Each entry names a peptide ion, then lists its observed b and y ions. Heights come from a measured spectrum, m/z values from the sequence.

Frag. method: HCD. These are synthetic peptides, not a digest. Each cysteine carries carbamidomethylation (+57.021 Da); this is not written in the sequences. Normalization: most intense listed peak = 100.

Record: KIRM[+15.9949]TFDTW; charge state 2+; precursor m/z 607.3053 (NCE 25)
* 205.10 -> 46.9 "y1"
* 242.19 -> 1.6 "b2"
* 306.14 -> 59.4 "y2"
* 397.22 -> 4.7 "b6++"
* 398.29 -> 3.1 "b3"
* 421.17 -> 3.1 "y3"
* 454.74 -> 50.0 "b7++"
* 505.26 -> 100.0 "b8++"
* 646.37 -> 6.2 "b5"
* 793.44 -> 14.1 "b6"
* 908.47 -> 57.8 "b7"
* 972.42 -> 10.9 "y7"
* 1009.51 -> 26.6 "b8"
* 1085.51 -> 9.4 "y8"

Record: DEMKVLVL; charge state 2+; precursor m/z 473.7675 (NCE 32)
* 132.10 -> 100.0 "y1"
* 231.17 -> 28.0 "y2"
* 245.08 -> 53.0 "b2"
* 344.25 -> 1.0 "y3"
* 358.69 -> 1.0 "b6++"
* 376.12 -> 16.0 "b3"
* 504.21 -> 25.0 "b4"
* 603.28 -> 84.0 "b5"
* 702.46 -> 9.0 "y6"
* 716.36 -> 94.0 "b6"
* 815.43 -> 14.0 "b7"

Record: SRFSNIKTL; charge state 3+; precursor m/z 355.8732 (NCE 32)
* 132.10 -> 96.7 "y1"
* 233.15 -> 34.4 "y2"
* 244.14 -> 100.0 "b2"
* 361.24 -> 59.0 "y3"
* 391.21 -> 39.4 "b3"
* 478.24 -> 60.6 "b4"
* 592.28 -> 77.1 "b5"
* 705.37 -> 24.6 "b6"

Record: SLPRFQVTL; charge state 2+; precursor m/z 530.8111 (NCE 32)
* 132.10 -> 19.0 "y1"
* 201.12 -> 25.0 "b2"
* 233.15 -> 47.0 "y2"
* 365.21 -> 14.0 "b6++"
* 414.74 -> 1.0 "b7++"
* 430.75 -> 2.0 "y7++"
* 454.28 -> 3.0 "b4"
* 465.26 -> 2.0 "b8++"
* 601.35 -> 4.0 "b5"
* 729.40 -> 49.0 "b6"
* 763.45 -> 2.0 "y6"
* 828.47 -> 42.0 "b7"
* 860.50 -> 100.0 "y7"
* 929.52 -> 12.0 "b8"

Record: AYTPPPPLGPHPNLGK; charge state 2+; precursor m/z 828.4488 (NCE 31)
* 147.11 -> 2.0 "y1"
* 204.13 -> 3.0 "y2"
* 235.11 -> 14.0 "b2"
* 317.22 -> 3.0 "y3"
* 336.16 -> 8.0 "b3"
* 515.30 -> 7.0 "y10++"
* 528.31 -> 14.0 "y5"
* 530.26 -> 2.0 "b5"
* 563.82 -> 50.0 "y11++"
* 612.35 -> 42.0 "y12++"
* 660.87 -> 100.0 "y13++"
* 711.40 -> 6.0 "y14++"
* 762.43 -> 2.0 "y7"
* 819.45 -> 7.0 "y8"
* 932.53 -> 2.0 "y9"
* 1029.58 -> 11.0 "y10"
* 1126.64 -> 34.0 "y11"
* 1223.69 -> 33.0 "y12"
* 1320.74 -> 15.0 "y13"

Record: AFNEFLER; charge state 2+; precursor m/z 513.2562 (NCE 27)
* 175.12 -> 7.0 "y1"
* 219.11 -> 25.0 "b2"
* 304.16 -> 9.0 "y2"
* 333.16 -> 7.0 "b3"
* 404.20 -> 4.0 "y6++"
* 417.25 -> 18.0 "y3"
* 462.20 -> 4.0 "b4"
* 477.74 -> 6.0 "y7++"
* 564.31 -> 33.0 "y4"
* 693.36 -> 27.0 "y5"
* 807.40 -> 100.0 "y6"
* 954.47 -> 3.0 "y7"

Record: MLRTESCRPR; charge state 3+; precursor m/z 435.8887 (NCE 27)
* 136.59 -> 2.5 "y2++"
* 175.12 -> 13.6 "y1"
* 245.13 -> 3.7 "b2"
* 272.17 -> 23.5 "y2"
* 294.66 -> 4.9 "y4++"
* 338.17 -> 100.0 "y5++"
* 359.68 -> 3.7 "b6++"
* 401.23 -> 6.2 "b3"
* 453.22 -> 28.4 "y7++"
* 517.75 -> 19.8 "b8++"
* 531.27 -> 3.7 "y8++"
* 566.27 -> 17.3 "b9++"
* 587.81 -> 8.6 "y9++"
* 588.30 -> 6.2 "y4"
* 631.32 -> 38.3 "b5"
* 718.36 -> 6.2 "b6"

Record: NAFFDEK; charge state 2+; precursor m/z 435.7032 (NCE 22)
* 147.11 -> 4.0 "y1"
* 186.09 -> 37.0 "b2"
* 276.16 -> 18.0 "y2"
* 333.16 -> 14.0 "b3"
* 343.16 -> 5.0 "y5++"
* 378.68 -> 3.0 "y6++"
* 391.18 -> 12.0 "y3"
* 538.25 -> 47.0 "y4"
* 595.25 -> 2.0 "b5"
* 685.32 -> 100.0 "y5"
* 756.36 -> 17.0 "y6"

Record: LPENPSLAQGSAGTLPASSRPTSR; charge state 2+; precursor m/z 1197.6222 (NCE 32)
* 175.12 -> 20.0 "y1"
* 460.25 -> 60.0 "y4"
* 971.01 -> 60.0 "y20++"
* 1028.03 -> 100.0 "y21++"
* 1092.55 -> 40.0 "y22++"

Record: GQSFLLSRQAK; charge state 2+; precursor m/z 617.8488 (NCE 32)
* 147.11 -> 14.6 "y1"
* 186.09 -> 74.4 "b2"
* 218.15 -> 9.8 "y2"
* 273.12 -> 31.7 "b3"
* 346.21 -> 4.9 "y3"
* 351.72 -> 2.4 "y6++"
* 408.26 -> 9.8 "y7++"
* 420.19 -> 4.9 "b4"
* 481.79 -> 18.3 "y8++"
* 502.31 -> 12.2 "y4"
* 525.31 -> 46.3 "y9++"
* 533.27 -> 6.1 "b5"
* 544.80 -> 1.2 "b10++"
* 589.34 -> 78.0 "y5"
* 646.36 -> 1.2 "b6"
* 702.43 -> 100.0 "y6"
* 815.51 -> 79.2 "y7"
* 889.49 -> 7.3 "b8"
* 962.58 -> 40.2 "y8"
* 1017.55 -> 7.3 "b9"
* 1049.61 -> 91.5 "y9"
* 1088.58 -> 12.2 "b10"

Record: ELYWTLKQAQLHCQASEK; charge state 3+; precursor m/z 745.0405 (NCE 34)
* 147.11 -> 59.0 "y1"
* 243.13 -> 100.0 "b2"
* 276.16 -> 9.8 "y2"
* 363.19 -> 34.4 "y3"
* 406.20 -> 24.6 "b3"
* 430.19 -> 16.4 "y7++"
* 434.22 -> 21.3 "y4"
* 562.28 -> 21.3 "y5"
* 592.28 -> 9.8 "b4"
* 650.31 -> 14.8 "y11++"
* 693.32 -> 9.8 "b5"
* 714.36 -> 59.0 "y12++"
* 722.31 -> 73.8 "y6"
* 770.90 -> 42.6 "y13++"
* 821.42 -> 83.6 "y14++"
* 836.42 -> 6.6 "b13++"
* 859.37 -> 68.8 "y7"
* 900.45 -> 4.9 "b14++"
* 914.46 -> 55.8 "y15++"
* 972.46 -> 42.6 "y8"
* 979.48 -> 8.2 "b16++"
* 995.99 -> 29.5 "y16++"
* 1062.56 -> 8.2 "b8"
* 1100.52 -> 19.7 "y9"
* 1133.60 -> 8.2 "b9"
* 1171.55 -> 42.6 "y10"
* 1299.61 -> 22.9 "y11"
* 1427.71 -> 11.5 "y12"

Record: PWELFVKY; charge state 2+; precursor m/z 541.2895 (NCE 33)
* 182.08 -> 35.0 "y1"
* 284.14 -> 79.0 "b2"
* 310.18 -> 90.0 "y2"
* 409.24 -> 21.0 "y3"
* 413.18 -> 100.0 "b3"
* 526.27 -> 74.0 "b4"
* 556.31 -> 15.0 "y4"
* 669.40 -> 18.0 "y5"
* 673.33 -> 61.0 "b5"
* 772.40 -> 21.0 "b6"
* 798.44 -> 44.0 "y6"
* 984.52 -> 43.0 "y7"